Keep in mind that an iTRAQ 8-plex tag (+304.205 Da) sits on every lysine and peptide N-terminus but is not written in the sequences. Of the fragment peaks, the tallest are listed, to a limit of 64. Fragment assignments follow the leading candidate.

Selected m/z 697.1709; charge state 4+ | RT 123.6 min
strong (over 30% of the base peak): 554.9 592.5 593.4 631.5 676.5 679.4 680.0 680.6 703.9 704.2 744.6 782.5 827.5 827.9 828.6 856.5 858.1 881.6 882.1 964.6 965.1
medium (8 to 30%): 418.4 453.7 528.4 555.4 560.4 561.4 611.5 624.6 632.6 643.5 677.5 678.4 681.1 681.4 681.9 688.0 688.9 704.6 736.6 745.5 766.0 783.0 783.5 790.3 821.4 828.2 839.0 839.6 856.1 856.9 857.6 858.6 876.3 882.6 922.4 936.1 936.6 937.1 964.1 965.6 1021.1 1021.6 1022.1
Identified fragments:
676.5 → y4
554.9 → y5 2+
680.0 → y7 2+
858.1 → y10 2+
936.1 → y12 2+
964.6 → y13 2+
1021.1 → y14 2+
418.4 → b1
560.4 → b3
631.5 → b4
744.6 → b5
782.5 → b13 2+
839.0 → b14 2+
703.9 → b15 3+
632.6 → b4 iso1
677.5 → y4 iso1
745.5 → b5 iso1
Best hit: LAAAILGGVDQIHIKPGAK as its M+1 isotope (confidence 85%)
Formula: C106[13C]21H218N33[15N]3O32 | Theoretical neutral mass: 2783.7153 Da | Matched intensity: 35% | Backbone bonds with an ion: 11 of 18 | Stretches of unproven order: G8-V9, D10-I12, P16-K19

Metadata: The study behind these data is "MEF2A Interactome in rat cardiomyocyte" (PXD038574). Origin (species): Rattus norvegicus. Sample details: strain: Sprague Dawley; material: primary neonatal cardiomyocytes; treatment: anti-Flag immunoprecipitation; medium: DMEM/F12 with 10% fetal bovine serum; mixed conditions: 3 Flag-MEF2A transfected and 3 non-transfected control IPs. Proteolysis: trypsin. These are CID spectra acquired on Orbitrap Fusion. Fragment tolerance: 0.5 m/z.